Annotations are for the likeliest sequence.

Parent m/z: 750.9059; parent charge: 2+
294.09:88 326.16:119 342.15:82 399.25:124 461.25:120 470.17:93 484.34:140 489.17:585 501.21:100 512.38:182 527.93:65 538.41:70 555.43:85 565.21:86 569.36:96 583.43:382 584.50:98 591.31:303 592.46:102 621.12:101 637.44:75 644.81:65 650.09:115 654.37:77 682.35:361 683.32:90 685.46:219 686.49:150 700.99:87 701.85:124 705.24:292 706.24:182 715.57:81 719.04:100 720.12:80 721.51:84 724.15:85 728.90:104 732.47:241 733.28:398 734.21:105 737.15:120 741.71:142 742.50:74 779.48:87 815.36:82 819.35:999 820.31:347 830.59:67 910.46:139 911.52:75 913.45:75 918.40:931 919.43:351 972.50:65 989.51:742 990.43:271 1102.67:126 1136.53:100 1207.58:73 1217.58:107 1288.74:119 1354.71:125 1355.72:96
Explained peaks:
- 294.09: y2
- 591.31: y5
- 705.24: y6
- 819.35: y7
- 918.40: y8
- 989.51: y9
- 1102.67: y10
- 1217.58: y11
- 1288.74: y12
- 644.81: y12²⁺
- 399.25: b4
- 512.38: b5
- 583.43: b6
- 682.35: b7
- 910.46: b9
- 1136.53: b11
- 1207.58: b12
- 1354.71: b13
- 972.50: y9-NH3
- 565.21: b6-H2O
- 779.48: b8-NH3
- 484.34: a5
- 555.43: a6
- 654.37: a7
- 741.71: precursor-H2O²⁺
- 584.50: b6 isotope
- 592.46: y5 isotope
- 683.32: b7 isotope
- 820.31: y7 isotope
- 911.52: b9 isotope
- 919.43: y8 isotope
- 990.43: y9 isotope
- 1355.72: b13 isotope
Peptide call: VLADLAVNNPEAFK
Match confidence: 0.99
Other possibilities: n/a
Molecular formula: C68H109N17O21
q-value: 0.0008
Order not shown by the fragments: V1-L2, P10-E11

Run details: Digestion: trypsin. Mass spectrometer: LTQ Orbitrap Velos. Fragmentation method: CID. The fragment scans are low resolution (about ±0.5 m/z).